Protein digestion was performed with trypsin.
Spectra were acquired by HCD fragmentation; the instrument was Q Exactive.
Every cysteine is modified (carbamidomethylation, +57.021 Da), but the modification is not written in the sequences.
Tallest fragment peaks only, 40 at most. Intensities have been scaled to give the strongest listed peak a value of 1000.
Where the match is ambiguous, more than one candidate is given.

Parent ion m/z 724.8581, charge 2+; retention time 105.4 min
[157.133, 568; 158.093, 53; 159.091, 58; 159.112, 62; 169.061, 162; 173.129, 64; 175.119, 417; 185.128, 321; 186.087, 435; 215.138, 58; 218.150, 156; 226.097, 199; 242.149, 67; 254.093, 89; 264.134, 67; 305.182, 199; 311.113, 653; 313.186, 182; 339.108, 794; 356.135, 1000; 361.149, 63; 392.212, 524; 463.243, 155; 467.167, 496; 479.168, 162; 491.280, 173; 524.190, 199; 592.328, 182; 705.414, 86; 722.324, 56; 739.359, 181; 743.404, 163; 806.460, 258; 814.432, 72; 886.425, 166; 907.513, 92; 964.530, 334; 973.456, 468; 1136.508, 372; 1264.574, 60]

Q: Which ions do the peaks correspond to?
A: {"157.133": "a2+", "973.456": "y7+", "175.119": "y1+", "1136.508": "y8+", "185.128": "b2+", "313.186": "b3+", "739.359": "y5+", "886.425": "y6+", "463.243": "y3+", "1264.574": "y9+", "722.324": "y5-NH3+", "158.093": "y1-NH3+"}

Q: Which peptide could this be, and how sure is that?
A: ALQYSFFECKR - near certain, 99%

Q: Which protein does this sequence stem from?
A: Cytochrome c oxidase assembly factor 5 (Coa5, Q99M07), residues 49 to 59.

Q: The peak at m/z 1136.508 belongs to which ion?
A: m/z 1136.508 = y8+; the last 8 residues (YSFFECKR), charge 1+.

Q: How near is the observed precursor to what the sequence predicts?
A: The computed m/z is 724.8532; the error is therefore +6.8 ppm.